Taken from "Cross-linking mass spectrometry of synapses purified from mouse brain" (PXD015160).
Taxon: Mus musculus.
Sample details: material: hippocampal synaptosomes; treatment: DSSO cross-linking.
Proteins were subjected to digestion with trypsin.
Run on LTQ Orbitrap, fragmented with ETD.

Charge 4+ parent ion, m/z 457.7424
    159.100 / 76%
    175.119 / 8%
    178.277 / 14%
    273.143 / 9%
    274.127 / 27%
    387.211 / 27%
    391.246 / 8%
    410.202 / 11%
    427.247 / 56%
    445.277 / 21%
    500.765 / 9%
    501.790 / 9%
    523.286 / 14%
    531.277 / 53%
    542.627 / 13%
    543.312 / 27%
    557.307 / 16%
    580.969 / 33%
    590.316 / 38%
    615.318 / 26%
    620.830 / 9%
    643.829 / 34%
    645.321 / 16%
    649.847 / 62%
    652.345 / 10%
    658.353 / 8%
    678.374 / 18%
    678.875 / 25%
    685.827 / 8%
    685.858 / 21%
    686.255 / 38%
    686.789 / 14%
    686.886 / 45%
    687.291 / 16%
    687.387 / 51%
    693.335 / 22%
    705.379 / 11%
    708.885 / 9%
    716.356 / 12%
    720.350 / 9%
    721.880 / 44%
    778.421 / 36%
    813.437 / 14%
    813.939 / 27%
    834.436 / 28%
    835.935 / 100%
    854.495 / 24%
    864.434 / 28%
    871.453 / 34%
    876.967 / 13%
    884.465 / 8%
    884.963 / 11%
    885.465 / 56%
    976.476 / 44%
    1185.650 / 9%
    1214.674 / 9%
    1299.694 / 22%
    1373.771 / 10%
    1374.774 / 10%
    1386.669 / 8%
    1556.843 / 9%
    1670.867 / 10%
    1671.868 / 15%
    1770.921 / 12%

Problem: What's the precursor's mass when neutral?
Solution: 1826.940 Da, found by subtracting 1.00728 from the m/z and multiplying the difference by 4.

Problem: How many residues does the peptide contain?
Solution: The peptide is 16 residues long.

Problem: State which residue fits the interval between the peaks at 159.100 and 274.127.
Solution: The step is 115.027; aspartate (D) has residue mass 115.027 and matches it.

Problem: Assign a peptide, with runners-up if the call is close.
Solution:
1. ADVLDNALM[Oxidation]RPGRLDR (prob. 99%)

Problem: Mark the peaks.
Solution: c15^2+ = 835.94, z1 = 159.10, z11^2+ = 649.85, z7^2+ = 427.25, c5 = 531.28, c9 = 976.48, c13^2+ = 721.88, c14^2+ = 778.42, c12^2+ = 643.83, z15^3+ = 580.97, z2 = 274.13, z3 = 387.21, z4 = 543.31, c11^2+ = 615.32, z7+H = 854.50, z11+H = 1299.69, c6 = 645.32, z9^2+ = 557.31, c15 iso1 = 1671.87, z14^2+ = 813.44, z14^3+ = 542.63, c7 = 716.36, c15 = 1670.87, z10+H = 1185.65, z8^2+ = 500.77, y1 = 175.12